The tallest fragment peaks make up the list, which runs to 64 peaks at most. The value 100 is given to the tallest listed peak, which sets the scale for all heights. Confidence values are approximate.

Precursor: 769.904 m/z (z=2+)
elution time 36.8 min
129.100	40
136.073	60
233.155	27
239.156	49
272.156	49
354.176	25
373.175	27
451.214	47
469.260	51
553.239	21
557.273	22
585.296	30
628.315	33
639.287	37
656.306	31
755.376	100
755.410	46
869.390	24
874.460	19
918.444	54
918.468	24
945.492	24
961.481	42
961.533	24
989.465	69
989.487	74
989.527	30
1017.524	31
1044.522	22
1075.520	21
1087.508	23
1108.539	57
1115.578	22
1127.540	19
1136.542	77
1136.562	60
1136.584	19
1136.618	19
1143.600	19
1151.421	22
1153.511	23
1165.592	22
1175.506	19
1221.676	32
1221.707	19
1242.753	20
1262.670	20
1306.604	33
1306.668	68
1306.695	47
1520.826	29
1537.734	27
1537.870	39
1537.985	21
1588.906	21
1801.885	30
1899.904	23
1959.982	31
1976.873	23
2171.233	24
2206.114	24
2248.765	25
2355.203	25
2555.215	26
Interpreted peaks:
mz,ion
233.155,y2 +LT
585.296,b5
656.306,b6 +A
755.376,b7 +V
918.444,b8 +Y
989.487,b9 +A
1136.542,b10 +F
1306.668,b12 +LG
272.156,y3-18
1165.592,y11-17
639.287,b6-17
451.214,b8-17(2+)
557.273,a5
628.315,a6
961.481,a9
136.073,Y immonium
Proposed sequence: ARENNAVYAFLGLT
ID confidence: 0.99
Lower-ranked matches: n/a
Mods: none
Molecular formula: C69H107N19O21
Share of listed intensity explained: 36%
Cleavages seen: 7 of 13
Species: Homo sapiens
Precursor neutral mass: 1537.793 Da
Residues whose order the peaks leave open: A1-N5, L11-G12, L13-T14

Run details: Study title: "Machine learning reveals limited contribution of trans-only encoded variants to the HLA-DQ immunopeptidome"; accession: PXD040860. Sample species: Homo sapiens. The sample: run type: fraction series; strain: IHW09013; material: HLA-homozygous B lymphoblastoid cells; medium: RPMI with 15% fetal bovine serum and sodium pyruvate; extract: HLA-DQ-bound peptides (SPVL3 antibody affinity eluate); fraction: RP-HPLC fraction 26. Sample preparation did not include digestion with a protease. MS/MS acquired on TripleTOF 5600.